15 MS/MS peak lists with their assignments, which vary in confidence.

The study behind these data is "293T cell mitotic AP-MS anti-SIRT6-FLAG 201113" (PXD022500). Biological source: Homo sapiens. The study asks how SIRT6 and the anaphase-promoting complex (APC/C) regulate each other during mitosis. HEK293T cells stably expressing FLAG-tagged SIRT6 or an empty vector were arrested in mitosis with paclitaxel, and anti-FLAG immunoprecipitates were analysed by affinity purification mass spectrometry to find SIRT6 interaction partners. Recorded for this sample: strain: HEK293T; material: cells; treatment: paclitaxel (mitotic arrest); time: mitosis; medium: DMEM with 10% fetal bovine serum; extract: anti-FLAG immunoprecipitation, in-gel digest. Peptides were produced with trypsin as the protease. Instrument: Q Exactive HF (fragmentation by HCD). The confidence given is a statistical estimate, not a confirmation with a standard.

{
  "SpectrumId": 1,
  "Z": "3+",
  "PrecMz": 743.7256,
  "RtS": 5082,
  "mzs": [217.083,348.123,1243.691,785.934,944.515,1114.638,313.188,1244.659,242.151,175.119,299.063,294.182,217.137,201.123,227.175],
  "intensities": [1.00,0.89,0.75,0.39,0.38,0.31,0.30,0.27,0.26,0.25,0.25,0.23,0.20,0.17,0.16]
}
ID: TDMIQALGGVEGILEH[Carbamidomethyl]TLFK 30% or TDMIQALGGVEGILE[Carbamidomethyl]HTLFK 10% or another sequence or form 60%
Fragment ions (top candidate): 217.083 is b(2), 348.123 is b(3), 1243.691 is y(10), 944.515 is y(7), 1114.638 is y(9), 313.188 is internal IQA, 242.151 is internal IQ, 294.182 is y(2), 227.175 is internal IL

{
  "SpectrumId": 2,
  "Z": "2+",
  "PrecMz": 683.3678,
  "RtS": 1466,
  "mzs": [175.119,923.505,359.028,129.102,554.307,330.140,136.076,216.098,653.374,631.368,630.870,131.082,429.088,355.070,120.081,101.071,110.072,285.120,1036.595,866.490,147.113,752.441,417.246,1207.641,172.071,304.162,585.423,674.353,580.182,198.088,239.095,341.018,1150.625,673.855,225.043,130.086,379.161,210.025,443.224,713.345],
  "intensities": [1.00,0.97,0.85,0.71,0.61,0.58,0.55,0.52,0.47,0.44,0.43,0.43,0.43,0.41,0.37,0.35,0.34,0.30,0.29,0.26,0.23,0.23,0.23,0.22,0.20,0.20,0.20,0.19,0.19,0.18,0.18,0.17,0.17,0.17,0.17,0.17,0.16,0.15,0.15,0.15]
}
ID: [Carbamidomethyl]-TGNLGNVVHIER 70% or another sequence or form 30%
Fragment ions: 175.119 is y(1), 923.505 is y(8), 554.307 is y(4), 330.140 is b(3), 216.098 is b(2), 653.374 is y(5), 131.082 is a(1), 110.072 is H immonium, 1036.595 is y(9), 866.490 is y(7), 752.441 is y(6), 417.246 is y(3), 172.071 is internal GN, 304.162 is y(2), 674.353 is precursor-H2O^2, 198.088 is b(2)-H2O, 1150.625 is y(10), 443.224 is b(4)

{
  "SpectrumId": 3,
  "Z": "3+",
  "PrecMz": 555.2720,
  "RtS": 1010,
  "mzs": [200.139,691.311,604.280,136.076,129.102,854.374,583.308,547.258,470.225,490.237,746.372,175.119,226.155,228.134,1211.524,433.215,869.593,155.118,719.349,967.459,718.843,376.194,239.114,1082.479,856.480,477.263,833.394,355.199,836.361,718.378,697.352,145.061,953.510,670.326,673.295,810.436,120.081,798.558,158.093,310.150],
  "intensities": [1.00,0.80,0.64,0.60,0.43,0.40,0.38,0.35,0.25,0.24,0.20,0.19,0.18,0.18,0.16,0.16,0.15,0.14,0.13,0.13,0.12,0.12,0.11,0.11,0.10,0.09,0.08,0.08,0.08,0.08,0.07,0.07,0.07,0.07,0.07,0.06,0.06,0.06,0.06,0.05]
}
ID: [Carbamidomethyl]-AVPKEDIYSGGGGGGSR 70% or another sequence or form 30%
Fragment ions: 200.139 is a(2), 691.311 is y(9), 604.280 is y(8), 136.076 is Y immonium, 854.374 is y(10), 583.308 is internal PKEDI, 547.258 is y(7), 470.225 is internal PKED, 490.237 is y(6), 746.372 is internal PKEDIY, 175.119 is y(1), 226.155 is internal PK, 228.134 is b(2), 1211.524 is y(13), 433.215 is y(5), 719.349 is y(15)^2 iso1, 967.459 is y(11), 718.843 is y(15)^2, 376.194 is y(4), 1082.479 is y(12), 355.199 is internal PKE, 836.361 is y(10)-H2O, 697.352 is b(6), 145.061 is internal SG, 673.295 is y(9)-H2O, 810.436 is b(7), 158.093 is y(1)-NH3

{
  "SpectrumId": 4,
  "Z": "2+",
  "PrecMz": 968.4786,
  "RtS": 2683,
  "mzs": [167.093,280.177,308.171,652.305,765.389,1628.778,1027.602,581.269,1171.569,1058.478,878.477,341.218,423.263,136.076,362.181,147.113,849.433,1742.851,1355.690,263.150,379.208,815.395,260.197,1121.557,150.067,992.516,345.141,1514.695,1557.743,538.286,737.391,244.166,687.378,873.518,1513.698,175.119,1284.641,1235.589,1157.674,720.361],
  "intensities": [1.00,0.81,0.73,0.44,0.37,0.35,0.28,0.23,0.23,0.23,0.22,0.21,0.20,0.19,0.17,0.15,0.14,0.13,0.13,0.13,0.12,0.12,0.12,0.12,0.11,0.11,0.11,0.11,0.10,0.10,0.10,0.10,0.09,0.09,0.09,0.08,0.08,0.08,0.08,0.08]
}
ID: H[Carbamidomethyl]LASDAIINENYDYLK 40% or [Carbamidomethyl]-HLASDAIINENYDYLK 30% or another sequence or form 30%
Fragment ions (top candidate): 167.093 is a(1), 280.177 is a(2), 308.171 is b(2), 652.305 is b(6), 765.389 is b(7), 1628.778 is y(14), 581.269 is b(5), 1171.569 is y(9), 1058.478 is y(8), 878.477 is b(8), 341.218 is internal IIN, 423.263 is y(3), 136.076 is Y immonium, 147.113 is y(1), 1355.690 is y(11), 379.208 is b(3), 815.395 is y(6), 260.197 is y(2), 1121.557 is b(10), 992.516 is b(9), 345.141 is internal ASDA, 1514.695 is b(13) iso1, 1557.743 is y(13), 538.286 is y(4), 737.391 is a(7), 1513.698 is b(13), 1284.641 is y(10)

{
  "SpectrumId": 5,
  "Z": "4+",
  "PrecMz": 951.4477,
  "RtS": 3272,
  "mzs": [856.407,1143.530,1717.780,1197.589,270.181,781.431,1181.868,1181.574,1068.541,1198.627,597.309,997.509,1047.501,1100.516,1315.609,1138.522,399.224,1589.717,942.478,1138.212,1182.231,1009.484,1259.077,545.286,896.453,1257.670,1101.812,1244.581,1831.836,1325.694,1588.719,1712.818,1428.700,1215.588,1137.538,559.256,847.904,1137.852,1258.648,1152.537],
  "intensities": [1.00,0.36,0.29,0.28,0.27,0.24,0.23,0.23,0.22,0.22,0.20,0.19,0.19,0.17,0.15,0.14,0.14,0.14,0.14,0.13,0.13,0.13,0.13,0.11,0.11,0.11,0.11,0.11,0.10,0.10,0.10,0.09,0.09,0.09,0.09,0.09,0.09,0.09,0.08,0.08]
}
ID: unassigned

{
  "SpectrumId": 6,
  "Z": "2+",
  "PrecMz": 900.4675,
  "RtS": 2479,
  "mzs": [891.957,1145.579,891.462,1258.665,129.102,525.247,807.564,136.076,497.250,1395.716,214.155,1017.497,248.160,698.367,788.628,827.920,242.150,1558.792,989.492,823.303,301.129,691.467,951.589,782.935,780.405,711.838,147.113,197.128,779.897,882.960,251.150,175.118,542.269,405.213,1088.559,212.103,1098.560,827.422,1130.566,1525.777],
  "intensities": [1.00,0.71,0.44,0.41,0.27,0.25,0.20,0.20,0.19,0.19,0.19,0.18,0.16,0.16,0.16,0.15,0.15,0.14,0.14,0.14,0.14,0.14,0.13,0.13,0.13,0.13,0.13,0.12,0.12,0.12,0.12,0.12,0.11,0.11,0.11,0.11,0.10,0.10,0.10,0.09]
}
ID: QLYHLGVVEAYSGLTK and a sodium ion in place of a proton (+21.982 Da), position not fixed by the fragments 90%
Fragment ions: 891.957 is precursor-NH3^2, 1145.579 is y(11), 891.462 is precursor-H2O^2, 1258.665 is y(12), 129.102 is y(1)-H2O, 525.247 is b(4)-NH3, 136.076 is Y immonium, 1395.716 is y(13), 214.155 is a(2), 248.160 is y(2), 698.367 is y(13)^2, 827.920 is y(15)-NH3^2, 242.150 is b(2), 1558.792 is y(14), 989.492 is y(9), 301.129 is internal YH, 780.405 is y(14)^2 iso1, 711.838 is b(13)-NH3^2, 147.113 is y(1), 779.897 is y(14)^2, 251.150 is internal HL, 542.269 is b(4), 405.213 is b(3), 1088.559 is y(10), 827.422 is b(15)^2

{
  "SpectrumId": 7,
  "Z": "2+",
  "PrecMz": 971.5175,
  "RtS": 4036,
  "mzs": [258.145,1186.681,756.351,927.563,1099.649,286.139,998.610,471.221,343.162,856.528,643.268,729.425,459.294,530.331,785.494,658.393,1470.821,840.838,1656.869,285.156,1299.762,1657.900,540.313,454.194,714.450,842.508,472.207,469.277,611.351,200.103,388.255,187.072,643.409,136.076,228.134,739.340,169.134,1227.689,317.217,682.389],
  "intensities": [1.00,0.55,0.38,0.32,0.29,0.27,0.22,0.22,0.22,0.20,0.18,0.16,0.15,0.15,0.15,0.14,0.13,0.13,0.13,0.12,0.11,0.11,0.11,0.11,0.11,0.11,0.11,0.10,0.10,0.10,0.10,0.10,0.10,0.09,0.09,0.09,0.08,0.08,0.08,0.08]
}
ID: [Carbamidomethyl]-DIGEGNLSTAAAAALAAAAVK 60% or D[Carbamidomethyl]IGEGNLSTAAAAALAAAAVK 15% or another sequence or form 25%
Fragment ions (top candidate): 258.145 is a(2), 1186.681 is y(14), 756.351 is b(7), 927.563 is y(11), 1099.649 is y(13), 286.139 is b(2), 998.610 is y(12), 343.162 is b(3), 856.528 is y(10), 643.268 is b(6), 459.294 is y(5), 530.331 is y(6), 785.494 is y(9), 1470.821 is y(17), 1656.869 is y(19), 285.156 is internal GNL, 1299.762 is y(15), 454.194 is b(4)-H2O, 714.450 is y(8), 472.207 is b(4), 388.255 is y(4), 187.072 is internal GE, 643.409 is y(7), 228.134 is internal NL, 317.217 is y(3)

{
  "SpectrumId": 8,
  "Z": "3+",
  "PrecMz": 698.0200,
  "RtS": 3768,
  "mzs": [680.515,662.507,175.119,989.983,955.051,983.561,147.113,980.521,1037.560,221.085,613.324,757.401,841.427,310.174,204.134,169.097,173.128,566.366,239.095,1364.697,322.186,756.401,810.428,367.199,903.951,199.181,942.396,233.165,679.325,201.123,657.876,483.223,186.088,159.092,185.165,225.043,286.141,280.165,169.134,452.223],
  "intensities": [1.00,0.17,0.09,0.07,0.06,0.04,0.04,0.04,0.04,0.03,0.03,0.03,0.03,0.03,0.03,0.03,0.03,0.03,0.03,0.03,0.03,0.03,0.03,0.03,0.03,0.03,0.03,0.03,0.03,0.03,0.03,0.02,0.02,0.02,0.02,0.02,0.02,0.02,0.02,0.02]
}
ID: IGDQEFDHLPALLE[Carbamidomethyl]FYK 30% or IGDQEFDHLPALLEFYK[Carbamidomethyl] 10% or another sequence or form 60%
Fragment ions (top candidate): 989.983 is y(16)^2, 147.113 is y(1), 1037.560 is y(8), 310.174 is y(2), 756.401 is y(5), 903.951 is y(14)^2, 942.396 is b(8), 286.141 is b(3)

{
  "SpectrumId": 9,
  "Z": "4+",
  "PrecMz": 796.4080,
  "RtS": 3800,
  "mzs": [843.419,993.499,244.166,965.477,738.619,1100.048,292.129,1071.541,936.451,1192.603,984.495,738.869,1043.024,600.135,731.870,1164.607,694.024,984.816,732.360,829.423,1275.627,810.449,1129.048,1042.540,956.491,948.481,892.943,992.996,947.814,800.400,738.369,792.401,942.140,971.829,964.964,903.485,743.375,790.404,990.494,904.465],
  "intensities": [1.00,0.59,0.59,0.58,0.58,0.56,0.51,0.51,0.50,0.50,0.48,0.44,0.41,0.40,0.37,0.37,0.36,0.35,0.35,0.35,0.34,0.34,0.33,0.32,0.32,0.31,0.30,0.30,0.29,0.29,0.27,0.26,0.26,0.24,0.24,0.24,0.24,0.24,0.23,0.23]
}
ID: TLQEDLVK[Carbamidomethyl]DVLSNAHIQNELEREFER 30% or another sequence or form 70%
Fragment ions: 993.499 is y(16)^2 iso1, 1100.048 is y(18)^2, 936.451 is y(15)^2, 1192.603 is y(19)^2, 984.495 is y(16)-NH3^2, 731.870 is y(11)^2, 1042.540 is y(17)^2, 892.943 is y(14)^2, 992.996 is y(16)^2, 800.400 is y(12)^2, 904.465 is y(22)^3

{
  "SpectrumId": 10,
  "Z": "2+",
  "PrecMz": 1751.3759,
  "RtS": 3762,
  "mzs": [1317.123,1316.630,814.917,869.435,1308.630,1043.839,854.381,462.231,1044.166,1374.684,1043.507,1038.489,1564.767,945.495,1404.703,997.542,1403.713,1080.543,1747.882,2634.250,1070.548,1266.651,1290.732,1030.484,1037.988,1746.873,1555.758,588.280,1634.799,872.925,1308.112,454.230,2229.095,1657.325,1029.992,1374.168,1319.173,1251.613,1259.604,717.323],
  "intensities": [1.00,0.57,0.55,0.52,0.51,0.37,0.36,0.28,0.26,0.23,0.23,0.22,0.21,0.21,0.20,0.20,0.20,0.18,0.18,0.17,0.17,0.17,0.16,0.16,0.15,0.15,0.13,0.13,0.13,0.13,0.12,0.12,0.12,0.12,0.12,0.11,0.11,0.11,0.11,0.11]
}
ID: VSPNELILGWYATGHDITEHSVLIHEYYSR picked at isotope +2 90%
Chemical formula: C160H235N41O48
Monoisotopic mass: 3498.7208 Da
Backbone bonds with an ion: 10 of 29
Stretches of unproven order: V1-S2, P3-I7, G9-D16, I17-E19, S21-V22, Y27-R30
Fragment ions: 1308.630 is y(22)-H2O^2, 854.381 is y(6), 1403.713 is y(11), 1080.543 is y(8), 1747.882 is y(14) iso1, 2634.250 is y(22), 1266.651 is y(10), 1746.873 is y(14), 588.280 is y(4), 454.230 is internal PNEL, 1657.325 is y(28)^2, 1374.168 is y(23)^2, 717.323 is y(5)

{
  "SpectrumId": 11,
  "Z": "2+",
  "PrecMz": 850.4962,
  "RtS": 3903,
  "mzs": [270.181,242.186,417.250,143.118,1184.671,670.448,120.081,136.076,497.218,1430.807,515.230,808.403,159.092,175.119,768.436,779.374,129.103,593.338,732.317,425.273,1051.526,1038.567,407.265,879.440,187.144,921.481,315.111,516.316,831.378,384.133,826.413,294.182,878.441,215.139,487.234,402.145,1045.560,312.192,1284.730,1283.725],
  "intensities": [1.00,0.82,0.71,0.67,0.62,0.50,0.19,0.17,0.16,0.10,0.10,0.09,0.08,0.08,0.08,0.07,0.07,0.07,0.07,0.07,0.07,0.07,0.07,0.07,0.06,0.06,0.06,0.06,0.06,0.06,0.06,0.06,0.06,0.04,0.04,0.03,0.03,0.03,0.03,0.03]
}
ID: [Carbamidomethyl]-IVFVPGC[Carbamidomethyl]SIPLTIVK 40% or another sequence or form 60%
Fragment ions: 270.181 is b(2), 242.186 is a(2), 417.250 is b(3), 143.118 is a(1), 1184.671 is y(11), 670.448 is y(6), 120.081 is F immonium, 1430.807 is y(13), 515.230 is internal PGC[Carbamidomethyl]SI, 129.103 is y(1)-H2O, 425.273 is internal IPLT, 187.144 is internal LT-CO, 315.111 is internal PGC[Carbamidomethyl], 516.316 is b(4), 294.182 is internal PLT-H2O, 215.139 is internal LT, 402.145 is internal PGC[Carbamidomethyl]S, 312.192 is internal PLT

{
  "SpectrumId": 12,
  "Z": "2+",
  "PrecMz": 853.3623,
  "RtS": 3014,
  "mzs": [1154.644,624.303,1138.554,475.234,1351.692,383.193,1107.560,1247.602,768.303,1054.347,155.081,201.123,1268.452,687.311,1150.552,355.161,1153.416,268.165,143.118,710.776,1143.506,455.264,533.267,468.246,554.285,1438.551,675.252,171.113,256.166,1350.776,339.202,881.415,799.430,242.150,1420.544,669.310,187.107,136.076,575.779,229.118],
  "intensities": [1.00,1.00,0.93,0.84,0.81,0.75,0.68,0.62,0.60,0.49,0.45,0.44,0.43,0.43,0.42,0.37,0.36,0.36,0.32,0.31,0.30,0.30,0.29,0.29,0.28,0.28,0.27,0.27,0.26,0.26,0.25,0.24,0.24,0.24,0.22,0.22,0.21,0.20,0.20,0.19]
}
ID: GIPGLDVEDDEEGGGGAP + a sodium ion in place of a proton (+21.982 Da) (site open) 40% or another sequence or form 60%
Fragment ions: 1054.347 is y(11), 1268.452 is y(13), 1153.416 is y(12), 268.165 is b(3), 143.118 is a(2), 1438.551 is y(15), 171.113 is b(2), 1420.544 is y(15)-H2O, 187.107 is y(2)

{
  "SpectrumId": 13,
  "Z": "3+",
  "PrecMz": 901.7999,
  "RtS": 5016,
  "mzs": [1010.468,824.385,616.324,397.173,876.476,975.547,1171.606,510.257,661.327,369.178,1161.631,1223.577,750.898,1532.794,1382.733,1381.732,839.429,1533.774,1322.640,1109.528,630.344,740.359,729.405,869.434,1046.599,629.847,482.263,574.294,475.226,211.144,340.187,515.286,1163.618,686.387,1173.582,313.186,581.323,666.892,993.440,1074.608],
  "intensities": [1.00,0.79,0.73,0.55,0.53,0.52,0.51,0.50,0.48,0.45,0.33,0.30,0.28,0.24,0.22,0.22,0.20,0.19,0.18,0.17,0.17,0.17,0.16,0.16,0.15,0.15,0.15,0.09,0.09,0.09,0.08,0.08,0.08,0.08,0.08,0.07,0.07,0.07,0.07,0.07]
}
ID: EGDLLFT[Dehydrated]VAKDPIVNVWYSVNGER 25% or EGD[Dehydrated]LLFTVAKDPIVNVWYSVNGER 10% or another sequence or form 65%
Fragment ions (top candidate): 1010.468 is y(8), 824.385 is y(7), 397.173 is b(4)-H2O, 1171.606 is b(11), 510.257 is b(5)-H2O, 661.327 is y(6), 1223.577 is y(10), 1532.794 is y(13), 1382.733 is b(13) iso1, 1381.732 is b(13), 839.429 is b(8)-H2O, 1322.640 is y(11), 1109.528 is y(9), 740.359 is b(7)-H2O, 574.294 is y(5), 475.226 is y(4), 211.144 is internal PI, 313.186 is internal VNV, 993.440 is y(8)-NH3

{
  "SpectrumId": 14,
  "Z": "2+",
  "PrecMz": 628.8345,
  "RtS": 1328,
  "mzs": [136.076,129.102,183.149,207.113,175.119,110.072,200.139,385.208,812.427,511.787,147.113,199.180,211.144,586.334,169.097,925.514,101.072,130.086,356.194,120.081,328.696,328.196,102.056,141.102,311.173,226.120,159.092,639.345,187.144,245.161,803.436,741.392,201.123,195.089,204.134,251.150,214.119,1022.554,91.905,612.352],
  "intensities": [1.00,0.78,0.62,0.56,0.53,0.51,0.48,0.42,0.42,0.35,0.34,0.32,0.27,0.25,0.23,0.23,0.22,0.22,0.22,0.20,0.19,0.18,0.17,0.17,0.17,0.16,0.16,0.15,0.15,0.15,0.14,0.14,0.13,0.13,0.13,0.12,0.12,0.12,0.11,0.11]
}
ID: AYPLADAH[Carbamidomethyl]LTK 50% or AYPLAD[Carbamidomethyl]AHLTK 20% or another sequence or form 30%
Fragment ions (top candidate): 136.076 is Y immonium, 129.102 is y(1)-H2O, 207.113 is a(2), 110.072 is H immonium, 812.427 is y(7), 511.787 is y(9)^2, 147.113 is y(1), 925.514 is y(8), 130.086 is y(1)-NH3, 741.392 is y(6)

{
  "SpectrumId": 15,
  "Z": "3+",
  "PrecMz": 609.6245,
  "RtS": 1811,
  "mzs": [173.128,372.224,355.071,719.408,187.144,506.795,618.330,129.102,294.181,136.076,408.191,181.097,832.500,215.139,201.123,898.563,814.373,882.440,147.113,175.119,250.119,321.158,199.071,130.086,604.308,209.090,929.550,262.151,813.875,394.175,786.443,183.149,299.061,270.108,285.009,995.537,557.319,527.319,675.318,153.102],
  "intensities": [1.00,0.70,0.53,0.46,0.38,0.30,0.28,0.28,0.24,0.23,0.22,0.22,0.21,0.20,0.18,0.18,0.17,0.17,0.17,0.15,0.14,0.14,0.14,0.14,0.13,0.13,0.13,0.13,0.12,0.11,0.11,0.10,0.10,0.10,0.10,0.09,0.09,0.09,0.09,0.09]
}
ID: SLNYC[Carbamidomethyl]GHIYTPISC[Propionamide]K 75% or another sequence or form 25%
Fragment ions: 173.128 is a(2), 618.330 is y(5), 129.102 is y(1)-H2O, 136.076 is Y immonium, 408.191 is y(3), 201.123 is b(2), 814.373 is y(13)^2 iso1, 882.440 is y(7), 147.113 is y(1), 321.158 is y(2), 130.086 is y(1)-NH3, 813.875 is y(13)^2, 675.318 is y(11)^2